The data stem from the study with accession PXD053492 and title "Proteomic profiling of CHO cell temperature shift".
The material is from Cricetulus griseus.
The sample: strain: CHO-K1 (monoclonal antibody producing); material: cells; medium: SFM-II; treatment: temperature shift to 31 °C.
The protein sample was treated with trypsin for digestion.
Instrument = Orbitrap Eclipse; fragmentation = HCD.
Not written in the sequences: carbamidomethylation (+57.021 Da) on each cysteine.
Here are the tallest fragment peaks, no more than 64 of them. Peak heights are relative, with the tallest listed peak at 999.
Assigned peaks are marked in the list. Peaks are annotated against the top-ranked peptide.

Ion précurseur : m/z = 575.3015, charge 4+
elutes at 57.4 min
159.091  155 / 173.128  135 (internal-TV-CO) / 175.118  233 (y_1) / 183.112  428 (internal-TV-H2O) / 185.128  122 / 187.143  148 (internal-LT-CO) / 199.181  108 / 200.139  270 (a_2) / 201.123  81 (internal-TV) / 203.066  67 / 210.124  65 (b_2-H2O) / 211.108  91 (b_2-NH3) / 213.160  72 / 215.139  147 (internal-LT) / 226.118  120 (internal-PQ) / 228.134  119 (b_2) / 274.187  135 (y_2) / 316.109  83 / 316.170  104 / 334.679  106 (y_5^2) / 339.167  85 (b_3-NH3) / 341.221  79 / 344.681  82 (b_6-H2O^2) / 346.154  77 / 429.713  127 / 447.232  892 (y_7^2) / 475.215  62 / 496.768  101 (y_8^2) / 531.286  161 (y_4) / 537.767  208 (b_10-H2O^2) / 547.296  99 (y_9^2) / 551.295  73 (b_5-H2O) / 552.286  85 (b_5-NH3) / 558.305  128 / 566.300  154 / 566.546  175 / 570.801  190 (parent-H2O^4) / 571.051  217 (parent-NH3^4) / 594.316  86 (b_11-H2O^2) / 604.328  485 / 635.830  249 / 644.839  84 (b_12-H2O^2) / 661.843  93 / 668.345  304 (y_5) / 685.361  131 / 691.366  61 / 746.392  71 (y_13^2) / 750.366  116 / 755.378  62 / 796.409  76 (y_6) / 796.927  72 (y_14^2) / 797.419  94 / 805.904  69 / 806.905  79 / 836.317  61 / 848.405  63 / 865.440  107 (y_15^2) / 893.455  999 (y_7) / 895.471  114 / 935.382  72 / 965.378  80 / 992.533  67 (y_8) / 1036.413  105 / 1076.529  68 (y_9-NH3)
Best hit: QVQNVHTGLDLTVPQHQEVR
Match confidence: secure
Modifications: none; Elemental formula: C98H160N32O32; Theoretical neutral mass: 2297.1876 Da; Error: -4.7 ppm; Matched intensity: 64%; Organism: Cricetulus griseus; Residues the ladder does not order: Q1-V2, Q3-V5, G8-L11, Q17-E18